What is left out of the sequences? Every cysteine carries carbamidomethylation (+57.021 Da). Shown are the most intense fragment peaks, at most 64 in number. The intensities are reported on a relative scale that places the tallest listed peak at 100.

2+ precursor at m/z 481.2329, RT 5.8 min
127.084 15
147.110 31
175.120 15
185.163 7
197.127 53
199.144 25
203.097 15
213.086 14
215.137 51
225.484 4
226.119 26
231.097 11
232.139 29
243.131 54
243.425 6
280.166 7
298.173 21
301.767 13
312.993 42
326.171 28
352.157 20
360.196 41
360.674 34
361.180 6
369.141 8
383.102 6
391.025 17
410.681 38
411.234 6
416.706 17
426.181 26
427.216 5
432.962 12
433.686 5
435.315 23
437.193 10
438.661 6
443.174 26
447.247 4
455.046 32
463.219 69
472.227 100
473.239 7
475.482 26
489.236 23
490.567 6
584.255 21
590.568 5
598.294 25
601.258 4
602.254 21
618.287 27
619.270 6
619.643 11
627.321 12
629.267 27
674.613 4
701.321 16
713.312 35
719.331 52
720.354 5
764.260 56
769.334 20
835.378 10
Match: ELTEEQGR
How sure: near certain, 99%
Modifications: none
Chemical formula: C38H64N12O17
Calculated mass: 960.4512 Da
Precursor mass error: +0.0 ppm
Explained intensity: 40%
Protein's organism: Homo sapiens
Measured neutral mass: 960.451 Da
Annotated peaks:
y_1 175.120
a_2 215.137
y_2 232.139
b_2 243.131
b_3-H2O 326.171
y_3 360.196
y_7^2 416.706
precursor-H2O^2 472.227
y_4 489.236
b_5-H2O 584.255
y_5-NH3 601.258
b_5 602.254
y_5 618.287
y_6-H2O 701.321
b_6-NH3 713.312
y_6 719.331
b_7-H2O 769.334

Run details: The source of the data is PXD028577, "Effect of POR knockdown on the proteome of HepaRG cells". Material from Homo sapiens was analysed. Sample details: strain: HepaRG; material: differentiated HepaRG cells; genotype: vector control. The digestion used trypsin. Instrument used: 6550 iFunnel Q-TOF LC/MS.